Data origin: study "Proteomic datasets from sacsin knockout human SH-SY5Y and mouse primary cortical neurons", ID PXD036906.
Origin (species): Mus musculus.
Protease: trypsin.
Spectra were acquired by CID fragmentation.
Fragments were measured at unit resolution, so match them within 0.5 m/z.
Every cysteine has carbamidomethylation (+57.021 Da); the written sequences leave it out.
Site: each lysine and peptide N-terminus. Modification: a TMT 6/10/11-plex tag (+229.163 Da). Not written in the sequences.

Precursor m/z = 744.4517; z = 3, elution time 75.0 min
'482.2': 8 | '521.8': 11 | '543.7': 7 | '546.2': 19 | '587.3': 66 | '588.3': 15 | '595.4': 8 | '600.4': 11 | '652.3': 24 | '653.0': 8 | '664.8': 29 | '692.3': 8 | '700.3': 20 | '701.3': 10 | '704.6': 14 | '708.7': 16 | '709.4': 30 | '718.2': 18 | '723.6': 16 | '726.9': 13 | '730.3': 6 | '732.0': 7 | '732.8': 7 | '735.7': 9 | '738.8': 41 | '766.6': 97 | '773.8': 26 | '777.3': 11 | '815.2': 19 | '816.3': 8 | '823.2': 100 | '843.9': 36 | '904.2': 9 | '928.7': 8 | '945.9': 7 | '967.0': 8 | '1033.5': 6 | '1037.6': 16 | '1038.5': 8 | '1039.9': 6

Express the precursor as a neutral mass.
Neutral mass = 3 × (m/z − 1.00728) = 2230.333 Da.

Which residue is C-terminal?
Lysine, K.

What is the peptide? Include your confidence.
KLGGVEFNIDLPNK (prob. 98%)

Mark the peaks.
{"y(7)^2 or b(6)^2": 521.8, "y(3) or b(1)": 587.3, "y(8)^2 or b(7)^2": 595.4, "b(8)^2": 652.3, "b(9)^2": 708.7, "y(10)^2": 709.4, "y(12)^2 or b(10)^2": 766.6, "y(5)": 815.2, "y(5)+i": 816.3, "y(13)^2 or b(11)^2": 823.2}

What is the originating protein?
Copper transport protein ATOX1 (Atox1, O08997), residues 25 to 38.

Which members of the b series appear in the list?
b8 and b9.

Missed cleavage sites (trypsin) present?
1 found, after K1.